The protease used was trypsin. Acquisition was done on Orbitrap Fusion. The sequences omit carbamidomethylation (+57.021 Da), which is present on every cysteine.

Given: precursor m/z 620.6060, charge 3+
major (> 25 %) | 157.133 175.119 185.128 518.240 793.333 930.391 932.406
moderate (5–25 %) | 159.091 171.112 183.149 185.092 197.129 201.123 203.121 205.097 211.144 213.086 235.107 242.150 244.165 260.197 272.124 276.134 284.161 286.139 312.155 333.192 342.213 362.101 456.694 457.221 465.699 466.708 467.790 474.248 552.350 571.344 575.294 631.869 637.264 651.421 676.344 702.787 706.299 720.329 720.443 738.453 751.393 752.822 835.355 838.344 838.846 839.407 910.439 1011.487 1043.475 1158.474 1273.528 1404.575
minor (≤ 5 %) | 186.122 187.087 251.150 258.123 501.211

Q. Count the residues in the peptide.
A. Length: 17 residues.

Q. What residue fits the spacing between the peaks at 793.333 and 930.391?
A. The residue mass of histidine (H) is 137.059, which matches the gap of 137.058.

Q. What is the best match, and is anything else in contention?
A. AIGDVMDDLHSGMPMDR - high, 99%

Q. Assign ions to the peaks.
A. a2 at 157.133 | internal-IG at 171.112 | y1 at 175.119 | b2 at 185.128 | b3 at 242.150 | internal-LH at 251.150 | internal-GDV at 272.124 | internal-IGD at 286.139 | internal-MDD at 362.101 | y8-H2O(2+) at 456.694 | y8(2+) at 465.699 | y4-NH3 at 501.211 | y4 at 518.240 | y11(2+) at 637.264 | y12(2+) at 702.787 | y6 at 706.299 | y7 at 793.333 | y15(2+) at 838.344 | y15(2+) iso1 at 838.846 | y8 at 930.391 | y9 at 1043.475 | y11 at 1273.528 | y12 at 1404.575
Likely interfering peptide: KGGVPLVSLTAYTTPMAR/3 at m/z 621.34, with b2 at 186.122 | b4 at 342.213 | y4 at 474.248 | b6 at 552.350 | y5 at 575.294 | b7 at 651.421 | y6 at 676.344 | b8 at 738.453 | y7 at 839.407 | y8 at 910.439 | y9 at 1011.487